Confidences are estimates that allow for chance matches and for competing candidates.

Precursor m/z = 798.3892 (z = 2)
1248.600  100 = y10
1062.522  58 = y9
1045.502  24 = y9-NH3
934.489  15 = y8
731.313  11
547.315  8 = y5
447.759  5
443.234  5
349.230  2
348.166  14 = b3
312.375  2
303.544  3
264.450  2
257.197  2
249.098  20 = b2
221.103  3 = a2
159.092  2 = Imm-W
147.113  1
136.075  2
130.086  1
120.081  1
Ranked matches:
1) (pyro)-QHVWQNSWGLTTR: fairly high
Chemical formula: C72H102N22O20; Calculated mass: 1594.7641 Da; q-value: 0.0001; Stretches of unproven order: Q1-H2, N6-W8, G9-R13

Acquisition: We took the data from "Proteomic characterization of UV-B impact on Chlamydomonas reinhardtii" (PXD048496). This sample is of Chlamydomonas reinhardtii origin. Sample conditions: material: cells, membrane-enriched pellet; treatment: UV-B; time: 16 h; medium: High Salt Medium. Digestion of the proteins employed trypsin. MS/MS acquired on Q Exactive HF.